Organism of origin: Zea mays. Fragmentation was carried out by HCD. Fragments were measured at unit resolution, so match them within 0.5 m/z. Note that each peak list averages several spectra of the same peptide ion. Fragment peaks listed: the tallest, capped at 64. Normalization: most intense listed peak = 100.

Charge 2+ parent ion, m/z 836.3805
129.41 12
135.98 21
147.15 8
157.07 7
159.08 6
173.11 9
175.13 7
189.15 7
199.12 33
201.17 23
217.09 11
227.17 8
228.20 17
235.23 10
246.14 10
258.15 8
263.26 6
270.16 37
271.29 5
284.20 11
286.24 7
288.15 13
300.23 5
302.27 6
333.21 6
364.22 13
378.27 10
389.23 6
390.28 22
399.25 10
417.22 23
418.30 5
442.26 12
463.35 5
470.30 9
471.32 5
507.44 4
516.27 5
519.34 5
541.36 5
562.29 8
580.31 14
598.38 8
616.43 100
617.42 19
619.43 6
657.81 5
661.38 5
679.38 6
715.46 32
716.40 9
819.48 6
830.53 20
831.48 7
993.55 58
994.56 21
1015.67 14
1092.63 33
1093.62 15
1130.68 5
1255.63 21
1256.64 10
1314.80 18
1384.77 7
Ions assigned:
147.15	y1
159.08	Imm-W
189.15	a2
199.12	b2-18
217.09	b2
270.16	b3-18
288.15	b3
333.21	y2
389.23	a4
390.28	y3
399.25	b4-18
417.22	b4
418.30	b4+i
519.34	y4
562.29	b5-18
580.31	b5
598.38	y5-18
616.43	y5
617.42	y5+i
619.43	y10-18^2
661.38	b6-18
679.38	b6
715.46	y6
716.40	y6+i
830.53	y7
831.48	y7+i
993.55	y8
994.56	y8+i
1092.63	y9
1093.62	y9+i
1255.63	y10
1256.64	y10+i
1384.77	y11
Proposed sequence: DTAEYVYDVPEGWK
Confidence: 99%
Modified residues: none | Formula: C77H106N16O26 | Calculated mass: 1670.7464 Da | Share of listed intensity explained: 67% | Bond coverage: 12 of 13 | Order not fixed by the main ion series: D1-T2